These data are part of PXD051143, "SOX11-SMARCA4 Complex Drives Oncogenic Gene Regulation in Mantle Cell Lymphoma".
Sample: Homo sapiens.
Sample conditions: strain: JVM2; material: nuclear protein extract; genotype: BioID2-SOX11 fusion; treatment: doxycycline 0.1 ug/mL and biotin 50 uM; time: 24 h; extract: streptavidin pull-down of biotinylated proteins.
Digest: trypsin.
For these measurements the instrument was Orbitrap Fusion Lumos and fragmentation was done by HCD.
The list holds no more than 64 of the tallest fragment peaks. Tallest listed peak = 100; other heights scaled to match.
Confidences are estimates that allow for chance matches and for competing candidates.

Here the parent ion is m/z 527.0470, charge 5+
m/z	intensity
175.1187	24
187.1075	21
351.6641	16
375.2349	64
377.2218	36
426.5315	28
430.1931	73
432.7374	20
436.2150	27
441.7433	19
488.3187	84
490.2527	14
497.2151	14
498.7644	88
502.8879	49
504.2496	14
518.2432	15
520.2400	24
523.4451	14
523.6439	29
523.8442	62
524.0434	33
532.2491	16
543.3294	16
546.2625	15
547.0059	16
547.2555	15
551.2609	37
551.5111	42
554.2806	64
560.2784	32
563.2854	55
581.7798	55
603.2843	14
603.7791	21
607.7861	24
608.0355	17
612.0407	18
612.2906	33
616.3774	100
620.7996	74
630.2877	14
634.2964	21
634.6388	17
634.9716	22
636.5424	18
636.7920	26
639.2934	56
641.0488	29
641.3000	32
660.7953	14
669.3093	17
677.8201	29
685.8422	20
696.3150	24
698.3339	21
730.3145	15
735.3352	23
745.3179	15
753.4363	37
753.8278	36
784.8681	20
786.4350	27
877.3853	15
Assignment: ADKDYHFK[Carboxymethyl]VDNDENEHQLSLR
Posterior probability: 0.75
Not ruled out: none
Neutral mass: 2630.199 Da
Ions assigned:
* 616.3774 = y5
* 498.7644 = y8++
* 488.3187 = y4
* 620.7996 = y10++
* 430.1931 = b4
* 375.2349 = y3
* 554.2806 = y9-H2O++
* 523.8442 = precursor-NH3^5 isotope
* 639.2934 = b10++
* 581.7798 = b9++
* 563.2854 = y9++
* 502.8879 = b12+++
* 753.4363 = y6
* 753.8278 = b12++
* 377.2218 = y6++
* 612.2906 = y10-NH3++
* 524.0434 = precursor-NH3^5 2nd isotope
* 523.6439 = precursor-NH3^5
* 677.8201 = y11++
* 426.5315 = b10+++
* 175.1187 = y1
* 696.3150 = b11++
* 735.3352 = y12++
* 634.9716 = y15+++ isotope
* 634.2964 = internal YHFK[Carboxymethyl]
* 432.7374 = y7-H2O++
* 784.8681 = y13++
* 441.7433 = y7++
* 634.6388 = y15+++
* 669.3093 = y11-NH3++
* 532.2491 = b8++
* 745.3179 = b12-NH3++
* 877.3853 = b7
* 730.3145 = b6
* 490.2527 = y8-NH3++
* 523.4451 = precursor-H2O^5
* 630.2877 = b10-H2O++